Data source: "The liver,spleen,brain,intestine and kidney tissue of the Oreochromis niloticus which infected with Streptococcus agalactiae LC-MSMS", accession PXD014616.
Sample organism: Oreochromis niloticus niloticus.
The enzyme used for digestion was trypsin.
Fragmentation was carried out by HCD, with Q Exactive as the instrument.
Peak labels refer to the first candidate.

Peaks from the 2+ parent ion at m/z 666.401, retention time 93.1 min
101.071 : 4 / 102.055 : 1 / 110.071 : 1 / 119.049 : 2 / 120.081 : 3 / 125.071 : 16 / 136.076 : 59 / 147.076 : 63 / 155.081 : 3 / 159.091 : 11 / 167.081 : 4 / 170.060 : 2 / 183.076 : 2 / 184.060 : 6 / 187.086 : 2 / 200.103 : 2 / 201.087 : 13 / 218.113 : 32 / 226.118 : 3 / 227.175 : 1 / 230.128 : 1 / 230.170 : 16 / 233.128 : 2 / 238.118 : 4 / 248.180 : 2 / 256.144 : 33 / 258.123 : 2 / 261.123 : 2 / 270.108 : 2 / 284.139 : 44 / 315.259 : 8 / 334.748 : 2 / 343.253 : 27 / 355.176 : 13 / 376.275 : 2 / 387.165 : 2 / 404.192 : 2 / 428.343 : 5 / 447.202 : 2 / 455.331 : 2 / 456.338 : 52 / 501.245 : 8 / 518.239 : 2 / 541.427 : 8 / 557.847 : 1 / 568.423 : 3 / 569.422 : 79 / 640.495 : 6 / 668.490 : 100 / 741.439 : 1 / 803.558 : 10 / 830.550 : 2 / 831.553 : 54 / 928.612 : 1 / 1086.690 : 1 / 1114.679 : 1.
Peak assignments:
- 101.07: immonium Q
- 136.08: immonium Y
- 147.08: y1
- 159.09: immonium W
- 200.10: y2-H2O
- 201.09: y2-NH3
- 218.11: y2
- 227.18: LI internal
- 230.13: WA-CO internal
- 230.17: whole tag
- 233.13: YP-CO internal
- 256.14: PW-CO internal
- 258.12: WA internal
- 261.12: YP internal
- 284.14: PW internal
- 315.26: a1
- 343.25: b1
- 355.18: PWA internal
- 387.17: y3-NH3
- 404.19: y3
- 428.34: a2
- 447.20: YPW internal
- 456.34: b2
- 501.25: y4
- 518.24: YPWA internal
- 541.43: a3
- 569.42: b3
- 640.50: a4
- 668.49: b4
- 803.56: a5
- 831.55: b5
- 928.61: b6
- 1086.69: a7
- 1114.68: b7
Assignment: (tmt)-LLIVYPWAQ
Chance of being right: 0.99
PTMs: a TMT 6/10/11-plex tag on the N-terminus
Share of listed intensity explained: 91%
Protein match: Hemoglobin subunit epsilon 1 (HBE1, A0A669B8U4)
Position in protein: 92-100
Observed mass: 1330.787 Da
Peptide ends: one end was not made by the enzyme
Residues the ladder does not order: none